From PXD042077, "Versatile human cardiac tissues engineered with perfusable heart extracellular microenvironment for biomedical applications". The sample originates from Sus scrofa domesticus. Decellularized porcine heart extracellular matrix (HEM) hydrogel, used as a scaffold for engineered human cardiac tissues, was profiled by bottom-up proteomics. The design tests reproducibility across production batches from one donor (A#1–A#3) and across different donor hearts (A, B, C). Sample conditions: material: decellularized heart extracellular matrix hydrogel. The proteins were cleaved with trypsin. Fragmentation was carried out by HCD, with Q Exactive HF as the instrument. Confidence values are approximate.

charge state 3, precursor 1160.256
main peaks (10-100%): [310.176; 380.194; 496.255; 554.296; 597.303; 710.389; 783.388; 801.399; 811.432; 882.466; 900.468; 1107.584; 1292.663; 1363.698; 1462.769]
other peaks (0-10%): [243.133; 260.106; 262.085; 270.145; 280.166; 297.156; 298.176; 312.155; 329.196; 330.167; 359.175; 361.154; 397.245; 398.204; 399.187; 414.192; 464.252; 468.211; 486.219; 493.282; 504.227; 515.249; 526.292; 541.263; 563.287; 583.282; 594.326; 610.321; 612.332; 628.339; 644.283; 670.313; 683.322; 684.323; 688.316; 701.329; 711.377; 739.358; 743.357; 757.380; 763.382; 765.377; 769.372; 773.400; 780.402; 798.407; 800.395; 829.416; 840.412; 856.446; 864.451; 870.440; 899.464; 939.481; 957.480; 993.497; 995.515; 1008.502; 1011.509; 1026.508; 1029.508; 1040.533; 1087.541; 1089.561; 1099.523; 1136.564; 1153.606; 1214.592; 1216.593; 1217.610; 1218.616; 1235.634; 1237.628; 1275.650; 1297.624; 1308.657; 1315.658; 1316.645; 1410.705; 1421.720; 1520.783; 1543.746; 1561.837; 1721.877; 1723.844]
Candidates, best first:
#1 IESSSPTVVEGQTLDLTC[Carbamidomethyl]VVAGQPQATITWYK, 0.99
PTMs: carbamidomethylation on C18; Elemental formula: C153H244N38O52S; Share of listed intensity explained: 64%
Labelled peaks:
- 1107.584: y9
- 1292.663: y11
- 1363.698: y12
- 597.303: y4
- 882.466: y7
- 1462.769: y13
- 801.399: b8
- 310.176: y2
- 783.388: b8-H2O
- 811.432: y6
- 554.296: y9 2+
- 496.255: y3
- 900.468: b9
- 710.389: y5
- 297.156: int. PQA
- 1543.746: b15
- 1218.616: y10-NH3
- 1235.634: y10
- 330.167: b3
- 486.219: b5-H2O
- 243.133: b2
- 1721.877: y15
- 1029.508: b10
- 612.332: int. PQATIT
- 504.227: b5
- 1297.624: b13-H2O
- 993.497: y8-NH3
- 1214.592: b12
- 260.106: int. C[Carbamidomethyl]V
- 1561.837: y14
- 312.155: b3-H2O
- 773.400: a8
- 398.204: int. PQAT
- 684.323: b7-H2O
- 399.187: b4-H2O
- 280.166: int. PTV-H2O
- 298.176: int. PTV
- 359.175: int. C[Carbamidomethyl]VV
- 361.154: int. TC[Carbamidomethyl]V
- 1410.705: b14-H2O
- 262.085: int. TC[Carbamidomethyl]
- 397.245: int. PTVV